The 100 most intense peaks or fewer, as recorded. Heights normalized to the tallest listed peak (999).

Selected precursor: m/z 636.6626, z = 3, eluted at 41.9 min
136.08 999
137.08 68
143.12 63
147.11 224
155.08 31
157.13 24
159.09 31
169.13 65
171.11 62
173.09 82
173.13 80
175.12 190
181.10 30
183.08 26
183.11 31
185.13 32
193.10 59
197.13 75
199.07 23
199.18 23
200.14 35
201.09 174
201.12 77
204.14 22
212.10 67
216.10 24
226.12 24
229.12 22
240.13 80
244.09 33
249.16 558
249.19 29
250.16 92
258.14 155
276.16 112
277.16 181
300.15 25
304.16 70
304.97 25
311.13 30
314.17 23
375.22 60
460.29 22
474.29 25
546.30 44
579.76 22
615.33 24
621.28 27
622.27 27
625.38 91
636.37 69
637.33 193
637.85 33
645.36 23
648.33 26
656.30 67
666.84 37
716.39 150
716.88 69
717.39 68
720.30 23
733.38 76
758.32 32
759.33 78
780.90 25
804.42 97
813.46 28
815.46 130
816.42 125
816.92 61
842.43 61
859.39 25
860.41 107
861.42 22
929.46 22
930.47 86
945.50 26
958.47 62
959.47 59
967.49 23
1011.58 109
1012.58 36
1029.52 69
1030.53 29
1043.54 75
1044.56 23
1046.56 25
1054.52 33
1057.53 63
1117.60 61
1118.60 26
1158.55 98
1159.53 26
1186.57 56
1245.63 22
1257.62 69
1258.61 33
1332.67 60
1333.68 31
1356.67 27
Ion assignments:
147.11	y1
276.16	y2
375.22	y3
474.29	y4
945.50	y8
1046.56	y9
1117.60	y10
1245.63	y11
1332.67	y12
666.84	y12++
780.90	y14++
816.42	y15++
277.16	b2
258.14	y2-H2O
1029.52	y9-NH3
249.16	a2
155.08	AT-H2O internal
157.13	LA-CO internal
173.09	AT internal
183.08	AE-H2O internal
185.13	LA internal
201.09	AE internal
201.12	EV-CO internal
216.10	SQ internal
229.12	EV internal
300.15	AEV internal
314.17	LAE internal
136.08	imm(Y)
137.08	imm(Y) isotope
250.16	a2 isotope
816.92	y15++ isotope
1030.53	y9-NH3 isotope
1118.60	y10 isotope
1333.68	y12 isotope
Putative IDs: {"YLAEVSQATARDEVVEK": 0.99}
Molecular formula: C82H134N22O30 | Precursor error: +1.2 ppm | Explained intensity: 50% | Source protein: 14-3-3 domain-containing protein (DPMN_187485, A0A9D4I938) | Protein's organism: Dreissena polymorpha | Precursor neutral mass: 1906.966 Da | Residues the ladder does not order: Y1-L2, E4-V5, A10-E13

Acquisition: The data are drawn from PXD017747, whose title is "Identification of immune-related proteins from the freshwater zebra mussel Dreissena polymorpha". The sample under study is from Dreissena polymorpha. Digestion enzyme: trypsin. Note that the instrument was Q Exactive HF.